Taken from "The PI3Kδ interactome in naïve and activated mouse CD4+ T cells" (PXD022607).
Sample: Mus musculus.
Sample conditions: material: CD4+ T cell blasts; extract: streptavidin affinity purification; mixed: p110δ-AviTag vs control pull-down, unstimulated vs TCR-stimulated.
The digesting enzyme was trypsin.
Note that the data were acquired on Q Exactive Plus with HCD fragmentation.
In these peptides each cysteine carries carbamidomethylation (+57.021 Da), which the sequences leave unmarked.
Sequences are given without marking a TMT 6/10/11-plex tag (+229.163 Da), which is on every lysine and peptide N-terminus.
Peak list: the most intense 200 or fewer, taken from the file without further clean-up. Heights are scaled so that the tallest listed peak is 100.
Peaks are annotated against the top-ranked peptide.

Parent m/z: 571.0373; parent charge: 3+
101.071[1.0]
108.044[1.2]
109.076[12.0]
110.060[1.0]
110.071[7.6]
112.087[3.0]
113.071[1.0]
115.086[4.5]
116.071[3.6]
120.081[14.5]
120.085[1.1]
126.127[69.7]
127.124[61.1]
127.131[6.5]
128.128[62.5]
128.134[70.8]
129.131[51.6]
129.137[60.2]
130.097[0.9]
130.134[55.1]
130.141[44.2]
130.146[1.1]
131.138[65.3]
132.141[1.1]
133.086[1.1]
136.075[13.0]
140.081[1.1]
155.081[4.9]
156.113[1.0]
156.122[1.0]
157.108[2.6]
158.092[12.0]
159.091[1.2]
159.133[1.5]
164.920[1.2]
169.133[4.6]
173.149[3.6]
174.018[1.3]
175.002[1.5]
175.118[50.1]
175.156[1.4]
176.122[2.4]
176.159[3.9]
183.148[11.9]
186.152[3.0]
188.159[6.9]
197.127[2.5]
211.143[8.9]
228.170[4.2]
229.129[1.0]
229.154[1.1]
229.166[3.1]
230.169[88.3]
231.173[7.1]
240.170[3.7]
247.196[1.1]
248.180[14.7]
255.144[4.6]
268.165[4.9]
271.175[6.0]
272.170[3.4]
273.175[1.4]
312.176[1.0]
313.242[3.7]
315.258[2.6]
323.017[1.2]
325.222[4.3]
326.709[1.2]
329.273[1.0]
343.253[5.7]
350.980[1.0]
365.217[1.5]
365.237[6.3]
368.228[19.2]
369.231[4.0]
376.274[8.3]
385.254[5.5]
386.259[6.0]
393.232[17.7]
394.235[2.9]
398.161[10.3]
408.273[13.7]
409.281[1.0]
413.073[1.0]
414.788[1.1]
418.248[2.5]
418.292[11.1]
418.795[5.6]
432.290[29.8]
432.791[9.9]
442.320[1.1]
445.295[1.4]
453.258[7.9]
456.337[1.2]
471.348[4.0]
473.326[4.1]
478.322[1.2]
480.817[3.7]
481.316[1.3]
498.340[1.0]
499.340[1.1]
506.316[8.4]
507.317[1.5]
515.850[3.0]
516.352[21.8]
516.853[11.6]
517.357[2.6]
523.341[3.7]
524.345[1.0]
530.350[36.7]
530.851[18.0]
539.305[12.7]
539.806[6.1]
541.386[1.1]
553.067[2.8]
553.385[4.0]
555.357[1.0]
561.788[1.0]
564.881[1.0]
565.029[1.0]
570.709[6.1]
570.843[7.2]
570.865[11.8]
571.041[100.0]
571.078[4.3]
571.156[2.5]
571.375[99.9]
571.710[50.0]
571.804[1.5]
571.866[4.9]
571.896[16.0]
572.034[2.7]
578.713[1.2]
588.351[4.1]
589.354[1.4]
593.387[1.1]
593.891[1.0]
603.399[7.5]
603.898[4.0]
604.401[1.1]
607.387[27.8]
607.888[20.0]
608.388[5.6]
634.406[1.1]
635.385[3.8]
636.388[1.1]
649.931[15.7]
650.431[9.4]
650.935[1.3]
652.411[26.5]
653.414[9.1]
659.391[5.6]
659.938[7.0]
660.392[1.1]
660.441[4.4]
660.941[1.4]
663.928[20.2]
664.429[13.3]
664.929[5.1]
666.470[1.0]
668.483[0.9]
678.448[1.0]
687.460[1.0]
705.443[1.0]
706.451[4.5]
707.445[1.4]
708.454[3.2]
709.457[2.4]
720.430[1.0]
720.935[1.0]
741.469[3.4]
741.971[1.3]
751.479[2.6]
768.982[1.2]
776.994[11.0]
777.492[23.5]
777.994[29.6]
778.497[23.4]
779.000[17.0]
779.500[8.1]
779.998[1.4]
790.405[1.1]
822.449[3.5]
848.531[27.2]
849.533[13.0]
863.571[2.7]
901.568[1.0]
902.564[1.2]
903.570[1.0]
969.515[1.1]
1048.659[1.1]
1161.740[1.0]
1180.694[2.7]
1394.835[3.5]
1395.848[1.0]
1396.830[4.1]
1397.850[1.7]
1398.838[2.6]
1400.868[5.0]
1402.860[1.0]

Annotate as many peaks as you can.
112.087: immonium R-NH3; 126.127: tag reporter; 127.124: tag reporter; 127.131: tag reporter; 128.128: tag reporter; 128.134: tag reporter; 129.131: tag reporter; 129.137: tag reporter; 130.134: tag reporter; 130.141: tag reporter; 130.146: tag reporter; 131.138: tag reporter; 132.141: tag reporter isotope; 136.075: immonium Y; 155.081: PG internal; 157.108: y1-H2O; 158.092: y1-NH3; 169.133: PV-CO internal; 175.118: y1; 176.122: y1 isotope; 183.148: LP-CO internal; 197.127: PV internal; 211.143: LP internal; 230.169: cleaved tag; 231.173: cleaved tag isotope; 268.165: PGL internal; 271.175: y2-NH3; 326.709: y6++; 365.217: PGLP internal; 365.237: a1; 368.228: y3-NH3; 369.231: y3-NH3 isotope; 385.254: y3; 393.232: b1; 394.235: b1 isotope; 432.290: b3++; 432.791: b3++ isotope; 471.348: LK internal; 478.322: a2; 480.817: b4++; 481.316: b4++ isotope; 498.340: y4; 506.316: b2; 507.317: b2 isotope; 530.350: b5++; 530.851: b5++ isotope; 555.357: y5; 565.029: prec-H2O+++; 571.041: prec+++; 571.375: prec+++ isotope; 571.710: prec+++ 2nd isotope; 603.399: y9++; 603.898: y9++ isotope; 604.401: y9++ 2nd isotope; 607.387: b7++; 607.888: b7++ isotope; 608.388: b7++ 2nd isotope; 635.385: y6-NH3; 636.388: y6-NH3 isotope; 652.411: y6; 653.414: y6 isotope; 659.938: y10++; 660.441: y10++ isotope; 660.941: y10++ 2nd isotope; 663.928: b8++; 664.429: b8++ isotope; 664.929: b8++ 2nd isotope; 751.479: y7; 848.531: y8; 849.533: y8 isotope; 863.571: b3

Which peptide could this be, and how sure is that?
{"YLKPVPGLPLR": 0.99}